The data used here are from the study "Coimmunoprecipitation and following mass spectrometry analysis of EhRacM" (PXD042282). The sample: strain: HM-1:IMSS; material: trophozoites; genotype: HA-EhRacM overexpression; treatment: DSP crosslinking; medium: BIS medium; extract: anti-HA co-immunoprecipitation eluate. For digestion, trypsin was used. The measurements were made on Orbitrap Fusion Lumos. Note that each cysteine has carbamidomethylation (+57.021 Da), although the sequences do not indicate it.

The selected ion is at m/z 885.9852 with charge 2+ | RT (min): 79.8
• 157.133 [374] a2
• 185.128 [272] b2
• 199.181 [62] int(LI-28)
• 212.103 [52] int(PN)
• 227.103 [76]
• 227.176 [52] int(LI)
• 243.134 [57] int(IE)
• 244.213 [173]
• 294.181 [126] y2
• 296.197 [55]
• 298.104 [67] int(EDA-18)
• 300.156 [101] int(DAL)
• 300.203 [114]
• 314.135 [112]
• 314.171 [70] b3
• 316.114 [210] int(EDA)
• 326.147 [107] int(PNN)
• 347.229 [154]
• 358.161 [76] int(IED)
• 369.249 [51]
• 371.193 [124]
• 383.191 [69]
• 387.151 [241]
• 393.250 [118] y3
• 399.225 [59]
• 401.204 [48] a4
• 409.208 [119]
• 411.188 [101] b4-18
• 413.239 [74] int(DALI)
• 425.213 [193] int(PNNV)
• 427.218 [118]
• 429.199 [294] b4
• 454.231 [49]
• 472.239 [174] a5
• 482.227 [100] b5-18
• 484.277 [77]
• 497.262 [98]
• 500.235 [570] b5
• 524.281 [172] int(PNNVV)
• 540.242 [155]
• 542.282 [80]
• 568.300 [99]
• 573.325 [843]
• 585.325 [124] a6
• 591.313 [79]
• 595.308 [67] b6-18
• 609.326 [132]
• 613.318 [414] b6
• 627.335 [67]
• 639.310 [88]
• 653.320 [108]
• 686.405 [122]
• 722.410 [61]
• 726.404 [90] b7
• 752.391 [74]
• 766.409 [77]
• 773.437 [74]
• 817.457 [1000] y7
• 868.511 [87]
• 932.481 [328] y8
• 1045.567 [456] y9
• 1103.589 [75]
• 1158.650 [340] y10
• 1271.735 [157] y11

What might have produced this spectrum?
AIEDALIIDPNNVVFK (confidence 99%)

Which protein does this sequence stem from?
Small glutamine-rich tetratricopeptide repeat-containing protein (EHI_146980, C4M8S9), residues 155 to 170.